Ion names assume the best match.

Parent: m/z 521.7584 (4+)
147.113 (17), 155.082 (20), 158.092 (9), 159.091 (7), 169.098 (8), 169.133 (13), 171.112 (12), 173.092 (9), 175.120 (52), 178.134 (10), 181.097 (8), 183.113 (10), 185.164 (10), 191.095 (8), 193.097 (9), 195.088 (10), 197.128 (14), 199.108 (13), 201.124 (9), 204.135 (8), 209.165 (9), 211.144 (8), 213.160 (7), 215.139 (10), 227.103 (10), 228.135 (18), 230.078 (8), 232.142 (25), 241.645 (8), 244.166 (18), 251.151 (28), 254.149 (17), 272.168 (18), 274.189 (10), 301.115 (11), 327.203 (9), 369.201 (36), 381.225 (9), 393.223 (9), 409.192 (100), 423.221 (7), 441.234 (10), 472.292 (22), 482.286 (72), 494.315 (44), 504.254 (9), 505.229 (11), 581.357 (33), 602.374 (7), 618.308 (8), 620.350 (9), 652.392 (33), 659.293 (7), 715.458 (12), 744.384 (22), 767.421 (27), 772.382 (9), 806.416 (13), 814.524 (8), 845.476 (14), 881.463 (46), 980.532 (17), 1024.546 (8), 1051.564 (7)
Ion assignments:
y1	175.12
y2	232.14
y3	369.20
y4	482.29
y4++	241.65
y5	581.36
y6	652.39
y7	767.42
y8	881.46
y8++	441.23
y9	980.53
y10	1051.56
b2	155.08
b6	659.29
b7	772.38
b17+++	618.31
y1-NH3	158.09
a7	744.38
internal-NDA	301.12
Best hit: GPFGHYIC(+57.02)TAVNDAVLHGR, probability 99%
Mods: carbamidomethylation on C8
Monoisotopic mass: 2083.0058 Da
Error: -0.6 ppm
Intensity explained: 42%
Backbone bonds with an ion: 13 of 18
Protein: Methionine aminopeptidase (map1, A0ABY3YWT7)
Location: 67-85
Species: Streptomyces rimosus
Precursor neutral mass: 2083.004 Da
Order taken from the database: G1-P2, F3-Y6, C8-T9

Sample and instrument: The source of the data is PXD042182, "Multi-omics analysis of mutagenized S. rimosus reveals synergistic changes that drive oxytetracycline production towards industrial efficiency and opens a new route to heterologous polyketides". Species of origin: Streptomyces rimosus subsp. rimosus. Experimental condition: material: cells. Enzyme used for proteolysis: trypsin. Which instrument? Q Exactive HF. Where isotope peaks gave a fragment's charge, it was converted to its singly charged m/z.